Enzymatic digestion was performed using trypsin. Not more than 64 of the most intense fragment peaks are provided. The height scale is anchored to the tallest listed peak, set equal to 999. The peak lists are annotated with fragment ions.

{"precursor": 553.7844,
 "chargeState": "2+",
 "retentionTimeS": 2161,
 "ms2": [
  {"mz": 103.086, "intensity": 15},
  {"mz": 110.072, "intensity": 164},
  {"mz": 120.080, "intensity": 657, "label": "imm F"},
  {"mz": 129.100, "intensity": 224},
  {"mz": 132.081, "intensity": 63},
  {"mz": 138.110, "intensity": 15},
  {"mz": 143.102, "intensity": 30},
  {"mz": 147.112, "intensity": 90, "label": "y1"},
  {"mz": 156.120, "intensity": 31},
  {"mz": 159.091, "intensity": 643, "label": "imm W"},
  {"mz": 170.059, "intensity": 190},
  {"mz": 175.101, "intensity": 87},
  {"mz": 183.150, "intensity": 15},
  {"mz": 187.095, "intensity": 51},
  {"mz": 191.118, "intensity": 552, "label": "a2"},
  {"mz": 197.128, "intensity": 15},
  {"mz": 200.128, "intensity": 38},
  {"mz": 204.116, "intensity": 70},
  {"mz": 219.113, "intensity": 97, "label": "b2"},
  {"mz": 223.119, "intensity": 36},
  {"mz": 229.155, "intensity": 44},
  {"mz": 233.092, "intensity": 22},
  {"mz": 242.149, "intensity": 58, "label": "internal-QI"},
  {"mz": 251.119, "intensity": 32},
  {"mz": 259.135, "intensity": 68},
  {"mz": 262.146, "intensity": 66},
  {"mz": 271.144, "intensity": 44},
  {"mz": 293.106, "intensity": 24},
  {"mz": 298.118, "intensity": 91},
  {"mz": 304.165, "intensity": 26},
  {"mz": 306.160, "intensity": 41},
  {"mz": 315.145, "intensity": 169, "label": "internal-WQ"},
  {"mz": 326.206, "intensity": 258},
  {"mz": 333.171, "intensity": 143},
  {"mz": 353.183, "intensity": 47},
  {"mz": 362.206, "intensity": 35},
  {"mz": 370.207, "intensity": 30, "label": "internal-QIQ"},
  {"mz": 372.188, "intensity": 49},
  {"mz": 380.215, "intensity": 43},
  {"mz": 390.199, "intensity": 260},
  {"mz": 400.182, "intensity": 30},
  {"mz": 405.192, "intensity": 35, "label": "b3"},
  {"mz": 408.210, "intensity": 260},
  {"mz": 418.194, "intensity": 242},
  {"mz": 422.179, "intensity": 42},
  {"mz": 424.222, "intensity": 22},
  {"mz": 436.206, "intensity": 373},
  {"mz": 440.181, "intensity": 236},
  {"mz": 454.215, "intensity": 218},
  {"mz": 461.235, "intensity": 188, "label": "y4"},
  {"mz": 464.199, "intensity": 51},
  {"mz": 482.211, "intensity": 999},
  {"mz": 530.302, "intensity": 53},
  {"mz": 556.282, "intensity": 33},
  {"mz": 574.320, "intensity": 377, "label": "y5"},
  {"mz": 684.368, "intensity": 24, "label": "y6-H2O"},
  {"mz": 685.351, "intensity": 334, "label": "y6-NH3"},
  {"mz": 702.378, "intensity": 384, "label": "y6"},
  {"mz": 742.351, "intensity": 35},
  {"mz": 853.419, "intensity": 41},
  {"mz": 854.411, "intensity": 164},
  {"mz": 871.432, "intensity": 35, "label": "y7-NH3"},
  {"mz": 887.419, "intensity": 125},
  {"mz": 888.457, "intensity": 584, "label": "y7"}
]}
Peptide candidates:
1) AFWQIQADK: confident
Mods: none | Precursor mass error: -1.3 ppm | Cleavages seen: 5 of 8 | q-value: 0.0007 | Stretches of unproven order: A1-F2, Q6-D8